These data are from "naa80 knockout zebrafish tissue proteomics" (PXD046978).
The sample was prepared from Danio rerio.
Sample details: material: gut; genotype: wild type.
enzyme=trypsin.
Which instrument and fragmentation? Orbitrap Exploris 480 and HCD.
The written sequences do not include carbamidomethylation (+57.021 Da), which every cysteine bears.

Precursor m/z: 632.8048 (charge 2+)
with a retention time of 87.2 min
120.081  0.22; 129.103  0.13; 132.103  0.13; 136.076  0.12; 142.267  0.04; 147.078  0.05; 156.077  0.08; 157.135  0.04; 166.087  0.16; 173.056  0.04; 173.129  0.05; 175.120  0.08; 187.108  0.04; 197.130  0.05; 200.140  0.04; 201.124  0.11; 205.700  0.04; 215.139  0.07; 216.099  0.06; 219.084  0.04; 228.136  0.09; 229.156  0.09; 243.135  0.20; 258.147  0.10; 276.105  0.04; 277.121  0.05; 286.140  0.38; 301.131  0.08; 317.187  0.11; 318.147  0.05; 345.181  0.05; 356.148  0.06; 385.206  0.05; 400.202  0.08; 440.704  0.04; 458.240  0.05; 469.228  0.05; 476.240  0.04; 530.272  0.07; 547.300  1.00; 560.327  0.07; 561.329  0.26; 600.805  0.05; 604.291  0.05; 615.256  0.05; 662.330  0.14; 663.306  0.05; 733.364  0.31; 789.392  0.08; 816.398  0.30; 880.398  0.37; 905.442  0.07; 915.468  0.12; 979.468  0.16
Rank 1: DGLVM(+15.99)ADPFQR
Conf.: 0.99
PTMs: oxidation on M5; Share of listed intensity explained: 55%; Cleavages seen: 7 of 10; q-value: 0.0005; Protein match: Uncharacterized protein ces2b (ces2b, A0A8M9PZ17); Residues: 1309-1319; Order not fixed by the main ion series: D1-G2, P8-Q10
Explained peaks:
  120.08 imm F
  173.06 b2
  175.12 y1
  258.15 a3
  286.14 b3
  318.15 int(VM(+15.99)A)
  385.21 b4
  440.70 y7^2
  530.27 y4-17
  547.30 y4
  600.81 precursor-64^2
  662.33 y5
  733.36 y6
  816.40 y7-64
  880.40 y7
  915.47 y8-64
  979.47 y8